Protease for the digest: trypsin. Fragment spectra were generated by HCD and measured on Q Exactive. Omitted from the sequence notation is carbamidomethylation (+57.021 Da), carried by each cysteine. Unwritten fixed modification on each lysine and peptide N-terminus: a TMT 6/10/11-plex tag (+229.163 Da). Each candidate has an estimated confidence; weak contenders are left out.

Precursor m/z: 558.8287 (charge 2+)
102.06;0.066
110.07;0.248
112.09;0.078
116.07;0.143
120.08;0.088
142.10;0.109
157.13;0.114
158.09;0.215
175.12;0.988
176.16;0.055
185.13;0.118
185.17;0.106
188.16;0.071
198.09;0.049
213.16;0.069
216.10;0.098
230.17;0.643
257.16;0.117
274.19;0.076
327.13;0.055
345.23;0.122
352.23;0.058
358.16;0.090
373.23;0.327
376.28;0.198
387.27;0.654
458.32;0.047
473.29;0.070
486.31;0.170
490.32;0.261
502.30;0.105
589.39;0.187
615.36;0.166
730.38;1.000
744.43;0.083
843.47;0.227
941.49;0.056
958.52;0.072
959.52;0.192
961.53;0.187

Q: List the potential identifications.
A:
* E(me)LEDLVR	0.90

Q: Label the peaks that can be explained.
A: y1 = 175.12, y2 = 274.19, y3 = 387.27, y4 = 502.30, y6 = 744.43, b1 = 373.23, b2 = 486.31, b3 = 615.36, b4 = 730.38, b5 = 843.47, y1-NH3 = 158.09, y2-NH3 = 257.16, a1 = 345.23, a2 = 458.32, internal LV-CO = 185.17, internal LV = 213.16, internal LED = 358.16, E immonium = 102.06, R-NH3 immonium = 112.09, cleaved tag = 230.17

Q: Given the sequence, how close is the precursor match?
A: The mass error is +3.5 ppm, as the calculated m/z is 558.8267.

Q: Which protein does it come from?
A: NAD-dependent protein deacetylase sirtuin-2 (Sirt2, Q8VDQ8), residues 340 to 346.

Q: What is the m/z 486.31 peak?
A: At m/z 486.31 the ion is b2, which denotes the first 2 residues (EL), charge 1+.